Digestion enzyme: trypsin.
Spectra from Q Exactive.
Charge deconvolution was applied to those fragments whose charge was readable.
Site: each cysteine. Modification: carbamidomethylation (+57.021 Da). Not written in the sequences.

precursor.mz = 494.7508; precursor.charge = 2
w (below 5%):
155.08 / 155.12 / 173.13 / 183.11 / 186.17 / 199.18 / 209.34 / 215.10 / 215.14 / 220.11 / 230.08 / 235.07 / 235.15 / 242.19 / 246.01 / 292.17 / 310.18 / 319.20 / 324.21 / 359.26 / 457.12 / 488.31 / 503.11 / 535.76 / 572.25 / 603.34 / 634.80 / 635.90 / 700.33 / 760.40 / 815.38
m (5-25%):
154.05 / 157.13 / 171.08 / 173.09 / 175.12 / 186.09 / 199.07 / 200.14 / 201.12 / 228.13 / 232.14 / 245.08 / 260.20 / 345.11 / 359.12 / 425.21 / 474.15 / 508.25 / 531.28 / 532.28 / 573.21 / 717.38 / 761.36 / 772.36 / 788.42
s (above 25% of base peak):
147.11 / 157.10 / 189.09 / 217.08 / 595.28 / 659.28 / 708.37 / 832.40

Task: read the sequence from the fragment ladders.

The precursor is at m/z 494.7508, its charge is 2+, and its neutral mass is 987.487 Da.

y-ion ladder, read starting at the C-terminus, from H2O plus a proton (19.018):
y1 147.11: +128.09 = K
y2 260.20: +113.09 = L/I
y3 359.26: +99.06 = V
y4 488.31: +129.05 = E
y5 603.34: +115.03 = D
y6 717.38: +114.04 = N
y7 832.40: +115.02 = D
Delta (MH+ - last y): 156.09 = maybe R, or G + V; order not shown

Result: [gap 156.09]DNDEVLK, incomplete where a mass is shown. L is written for L/I.

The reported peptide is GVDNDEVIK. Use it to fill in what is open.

156.09 = GV (calculated 156.090)
Total: 987.487 Da calculated, 987.487 Da from the precursor.

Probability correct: 0.99
Identified fragments: y7 832.40; y1 147.11; b2 157.10; internal DNDE 474.15; y2 260.20; y6 717.38; internal DND 345.11; internal NDE 359.12; y4 488.31; y5 603.34; y3 359.26; y7-NH3 815.38; y2-H2O 242.19